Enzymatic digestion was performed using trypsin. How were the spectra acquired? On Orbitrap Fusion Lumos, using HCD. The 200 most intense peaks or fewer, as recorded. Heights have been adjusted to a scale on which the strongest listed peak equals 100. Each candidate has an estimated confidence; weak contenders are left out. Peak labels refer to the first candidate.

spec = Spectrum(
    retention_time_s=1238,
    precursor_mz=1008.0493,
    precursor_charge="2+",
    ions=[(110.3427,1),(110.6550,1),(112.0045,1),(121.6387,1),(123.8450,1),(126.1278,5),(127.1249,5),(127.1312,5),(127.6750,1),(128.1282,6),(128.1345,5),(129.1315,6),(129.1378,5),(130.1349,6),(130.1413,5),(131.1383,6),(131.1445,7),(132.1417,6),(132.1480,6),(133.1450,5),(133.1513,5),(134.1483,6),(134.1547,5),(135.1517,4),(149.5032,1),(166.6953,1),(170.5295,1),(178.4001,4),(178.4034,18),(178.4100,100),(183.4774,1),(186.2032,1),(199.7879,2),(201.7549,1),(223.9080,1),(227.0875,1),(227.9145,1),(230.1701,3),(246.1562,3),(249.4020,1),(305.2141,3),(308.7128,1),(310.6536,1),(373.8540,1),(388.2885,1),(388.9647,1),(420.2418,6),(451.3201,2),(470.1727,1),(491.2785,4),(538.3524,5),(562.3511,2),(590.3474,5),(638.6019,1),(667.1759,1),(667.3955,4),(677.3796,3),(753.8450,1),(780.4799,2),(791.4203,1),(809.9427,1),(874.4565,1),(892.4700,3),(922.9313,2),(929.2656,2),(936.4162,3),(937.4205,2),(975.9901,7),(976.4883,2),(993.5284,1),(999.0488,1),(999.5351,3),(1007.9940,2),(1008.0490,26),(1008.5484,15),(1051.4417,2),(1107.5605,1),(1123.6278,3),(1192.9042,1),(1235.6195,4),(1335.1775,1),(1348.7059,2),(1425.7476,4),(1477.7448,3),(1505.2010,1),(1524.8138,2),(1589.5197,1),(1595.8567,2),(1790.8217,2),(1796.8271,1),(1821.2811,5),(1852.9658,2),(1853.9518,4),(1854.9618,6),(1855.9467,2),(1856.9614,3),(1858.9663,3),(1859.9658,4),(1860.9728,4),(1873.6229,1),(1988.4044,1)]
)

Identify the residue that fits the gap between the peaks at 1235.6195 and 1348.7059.
Subtraction gives 113.0864, which matches the residue mass of leucine or isoleucine (L/I) (113.0841).

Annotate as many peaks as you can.
451.3201 y1 +K[TMTpro], 538.3524 y2 +S, 667.3955 y3 +E, 780.4799 y4 +L, 1123.6278 y7 +TNQ, 1425.7476 y10 +SNT, 1524.8138 y11 +V, 1595.8567 y12 +A, 420.2418 b1 +[TMTpro]-D, 491.2785 b2 +A, 590.3474 b3 +V, 677.3796 b4 +S, 791.4203 b5 +N, 892.4700 b6 +T, 1107.5605 b8 +TN, 1235.6195 b9 +Q, 1348.7059 b10 +L, 1477.7448 b11 +E, 874.4565 b6-H2O, 562.3511 a3, 999.0488 precursor-H2O++, 999.5351 precursor-NH3++, 1008.0490 precursor++, 305.2141 whole tag, 126.1278 reporter, 127.1249 reporter, 127.1312 reporter, 128.1282 reporter, 128.1345 reporter, 129.1315 reporter, 129.1378 reporter, 130.1349 reporter, 130.1413 reporter, 131.1383 reporter, 131.1445 reporter, 132.1417 reporter, 132.1480 reporter, 133.1450 reporter, 133.1513 reporter, 134.1483 reporter, 134.1547 reporter, 135.1517 reporter, 1008.5484 precursor++ 13C

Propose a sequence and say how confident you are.
- [TMTpro]-DAVSNTTNQLESK[TMTpro] 99%

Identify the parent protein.
Kinectin (KTN1, Q86UP2), residues 431 to 443.

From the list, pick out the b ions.
b1, b2, b3, b4, b5, b6, b8, b9, b10 and b11.

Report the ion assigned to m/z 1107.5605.
Ion b8 is the peak at m/z 1107.5605: the first 8 residues (DAVSNTTN), charge 1+.